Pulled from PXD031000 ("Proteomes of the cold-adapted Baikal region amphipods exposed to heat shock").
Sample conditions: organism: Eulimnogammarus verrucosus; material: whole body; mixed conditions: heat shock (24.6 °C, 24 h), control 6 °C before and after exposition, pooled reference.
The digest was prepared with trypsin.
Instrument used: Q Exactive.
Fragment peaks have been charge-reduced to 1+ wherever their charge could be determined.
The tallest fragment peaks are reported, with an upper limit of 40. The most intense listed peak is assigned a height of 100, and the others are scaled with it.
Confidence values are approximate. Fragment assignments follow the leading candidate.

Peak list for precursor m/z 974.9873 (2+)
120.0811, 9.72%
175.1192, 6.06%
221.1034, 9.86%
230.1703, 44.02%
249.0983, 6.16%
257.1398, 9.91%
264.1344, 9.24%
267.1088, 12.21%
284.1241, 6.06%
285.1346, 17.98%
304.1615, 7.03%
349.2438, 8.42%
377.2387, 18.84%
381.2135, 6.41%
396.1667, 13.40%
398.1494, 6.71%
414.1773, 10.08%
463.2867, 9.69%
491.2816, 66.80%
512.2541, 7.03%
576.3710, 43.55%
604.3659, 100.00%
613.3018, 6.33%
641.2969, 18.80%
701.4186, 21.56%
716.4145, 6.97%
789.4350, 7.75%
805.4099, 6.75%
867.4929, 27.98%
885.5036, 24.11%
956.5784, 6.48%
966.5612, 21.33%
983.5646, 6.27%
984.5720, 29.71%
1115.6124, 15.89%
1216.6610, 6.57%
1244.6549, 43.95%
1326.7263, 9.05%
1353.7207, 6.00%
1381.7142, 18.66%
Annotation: 377.2387 b1, 491.2816 b2, 604.3659 b3, 701.4186 b4, 885.5036 b6, 984.5720 b7, 1115.6124 b8, 1244.6549 b9, 1381.7142 b10, 867.4929 b6-H2O, 966.5612 b7-H2O, 349.2438 a1, 463.2867 a2, 576.3710 a3, 956.5784 a7, 1216.6610 a9, 1353.7207 a10, 249.0983 internal-EH-H2O, 257.1398 internal-HF-CO, 267.1088 internal-EH, 285.1346 internal-HF, 381.2135 internal-PPSV, 396.1667 internal-EHF-H2O, 398.1494 internal-MEH, 414.1773 internal-EHF, 512.2541 internal-PPSVM, 641.2969 internal-PPSVME, 120.0811 imm(F), 230.1703 tag ion
Likeliest peptide: [+229.1629]-FNLPPSVMEHFETAT
Assignment confidence: 99%
Competing matches: -
Elemental formula: C86[13C]4H134N19[15N]O26S
Calculated monoisotopic mass: 1947.9603 Da
Mass error: -0.2 ppm
Intensity explained: 89%
Cleavages seen: 9 of 14
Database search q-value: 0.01
Observed mass: 1947.960 Da
Peptide ends: one end was not made by the enzyme